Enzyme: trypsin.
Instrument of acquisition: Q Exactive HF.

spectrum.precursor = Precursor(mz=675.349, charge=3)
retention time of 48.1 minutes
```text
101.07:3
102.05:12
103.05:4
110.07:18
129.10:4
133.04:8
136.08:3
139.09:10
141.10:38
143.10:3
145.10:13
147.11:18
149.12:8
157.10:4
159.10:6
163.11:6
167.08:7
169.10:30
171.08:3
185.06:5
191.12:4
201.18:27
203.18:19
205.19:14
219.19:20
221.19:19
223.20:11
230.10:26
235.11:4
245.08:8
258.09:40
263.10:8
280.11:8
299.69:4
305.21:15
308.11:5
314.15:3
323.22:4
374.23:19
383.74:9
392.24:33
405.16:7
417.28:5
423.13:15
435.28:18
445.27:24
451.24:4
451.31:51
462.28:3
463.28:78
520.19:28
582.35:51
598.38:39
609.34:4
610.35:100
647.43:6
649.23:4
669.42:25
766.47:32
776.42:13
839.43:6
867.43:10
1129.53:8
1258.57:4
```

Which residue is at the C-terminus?
K, lysine.

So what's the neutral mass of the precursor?
The neutral mass is 2023.025 Da, from (m/z − 1.00728) × 3.

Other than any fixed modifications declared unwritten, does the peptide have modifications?
Yes (an iTRAQ 8-plex tag on the N-terminus, carbamidomethylation on C5 and an iTRAQ 8-plex tag on K12).

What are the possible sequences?
(+304.21)-SAFPC(+57.02)FDEPAFK(+304.21) (confidence 99%)

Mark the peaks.
- y1, 451.31
- y2, 598.38
- y2^2, 299.69
- y3, 669.42
- y4, 766.47
- y4^2, 383.74
- b1, 392.24
- b2, 463.28
- b3, 610.35
- b5, 867.43
- b7, 1129.53
- b8, 1258.57
- b2-18, 445.27
- a2, 435.28
- a3, 582.35
- a5, 839.43
- PA internal, 169.10
- PC(+57.02)-28 internal, 230.10
- DE internal, 245.08
- PC(+57.02) internal, 258.09
- FPC(+57.02) internal, 405.16
- C(+57.02)FD internal, 423.13
- PC(+57.02)FD internal, 520.19
- imm(E), 102.05
- imm(C(cam)), 133.04
- whole tag, 305.21

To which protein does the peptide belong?
Leucyl-cystinyl aminopeptidase (LNPEP, A0A452EDG1), residues 297 to 308 (shared; other genes: 7).

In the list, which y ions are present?
y1, y2, y3 and y4.

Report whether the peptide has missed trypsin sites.
None were missed.

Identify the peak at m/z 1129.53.
m/z 1129.53, ion b7, the first 7 residues (SAFPCFD), charge 1+.